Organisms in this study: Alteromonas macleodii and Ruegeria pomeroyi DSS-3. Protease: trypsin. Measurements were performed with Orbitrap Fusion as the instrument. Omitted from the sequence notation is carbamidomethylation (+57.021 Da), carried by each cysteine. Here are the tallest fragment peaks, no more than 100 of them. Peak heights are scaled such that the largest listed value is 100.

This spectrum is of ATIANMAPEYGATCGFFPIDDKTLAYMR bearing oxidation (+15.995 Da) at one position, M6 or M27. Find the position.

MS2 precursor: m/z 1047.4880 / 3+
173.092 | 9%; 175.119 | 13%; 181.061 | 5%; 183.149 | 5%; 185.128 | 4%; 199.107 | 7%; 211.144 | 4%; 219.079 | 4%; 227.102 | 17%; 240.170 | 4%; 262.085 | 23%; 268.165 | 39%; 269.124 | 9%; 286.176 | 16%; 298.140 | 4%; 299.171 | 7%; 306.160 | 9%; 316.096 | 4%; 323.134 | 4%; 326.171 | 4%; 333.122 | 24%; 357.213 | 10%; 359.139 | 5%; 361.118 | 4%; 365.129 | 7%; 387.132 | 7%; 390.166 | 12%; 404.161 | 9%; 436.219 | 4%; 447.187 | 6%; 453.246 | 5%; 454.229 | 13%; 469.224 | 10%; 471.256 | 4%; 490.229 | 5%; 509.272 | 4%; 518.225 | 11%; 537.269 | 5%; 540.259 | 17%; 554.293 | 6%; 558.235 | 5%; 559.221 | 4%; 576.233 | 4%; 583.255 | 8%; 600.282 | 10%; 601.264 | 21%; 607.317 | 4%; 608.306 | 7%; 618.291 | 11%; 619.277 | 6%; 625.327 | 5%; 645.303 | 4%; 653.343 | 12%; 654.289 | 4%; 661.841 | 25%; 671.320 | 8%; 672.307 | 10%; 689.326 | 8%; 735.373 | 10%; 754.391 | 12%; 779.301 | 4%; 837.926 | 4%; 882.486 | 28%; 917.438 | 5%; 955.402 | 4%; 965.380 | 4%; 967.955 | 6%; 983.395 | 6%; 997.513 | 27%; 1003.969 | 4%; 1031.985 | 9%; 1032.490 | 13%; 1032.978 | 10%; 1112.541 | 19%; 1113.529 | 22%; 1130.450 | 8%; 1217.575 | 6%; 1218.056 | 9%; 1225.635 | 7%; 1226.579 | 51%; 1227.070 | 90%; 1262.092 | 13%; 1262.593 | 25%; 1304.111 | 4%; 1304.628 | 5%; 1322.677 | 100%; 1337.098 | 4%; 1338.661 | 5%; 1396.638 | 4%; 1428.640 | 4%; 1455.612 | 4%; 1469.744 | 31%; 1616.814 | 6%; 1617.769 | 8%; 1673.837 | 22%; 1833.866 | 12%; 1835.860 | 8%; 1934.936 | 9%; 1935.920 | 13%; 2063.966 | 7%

On the basis of y21 2+ at 1226.579, y11 at 1322.677 and y12 at 1469.744, the site that fits is M6, not M27. site: M6 | peptide: ATIANM[+15.9949]APEYGATCGFFPIDDKTLAYMR.

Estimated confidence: secure
Identified fragments: 173.09 b2, 175.12 y1, 183.15 PI-CO internal, 185.13 IA internal, 199.11 PE-CO internal, 211.14 PI internal, 219.08 M[+15.9949]A internal, 227.10 PE internal, 262.09 NM[+15.9949] internal, 268.17 b3-H2O, 286.18 b3, 298.14 APE internal, 299.17 IAN internal, 306.16 y2, 326.17 PID internal, 333.12 ANM[+15.9949] internal, 357.21 b4, 365.13 CGF internal, 390.17 PEY internal, 404.16 ANM[+15.9949]A internal, 447.19 PEYG internal, 453.25 b5-H2O, 454.23 b5-NH3, 469.22 y3, 471.26 b5, 518.23 PEYGA internal, 540.26 y4, 554.29 b6-CH4SO, 600.28 b6-H2O, 601.26 b6-NH3, 618.29 b6, 625.33 b7-CH4SO, 653.34 y5, 661.84 y11 2+, 671.32 b7-H2O, 672.31 b7-NH3, 689.33 b7, 735.37 y12 2+, 754.39 y6, 882.49 y7, 917.44 y15 2+, 967.96 y16 2+, 997.51 y8, 1031.99 y18 2+, 1032.49 y18 2+ M+1, 1112.54 y9, 1113.53 y19 2+, 1217.58 y21-H2O 2+, 1218.06 y21-NH3 2+, 1225.64 y10, 1226.58 y21 2+, 1227.07 y21 2+ M+1, 1262.09 y22 2+, 1262.59 y22 2+ M+1, 1322.68 y11, 1469.74 y12, 1616.81 y13, 1673.84 y14, 1833.87 y15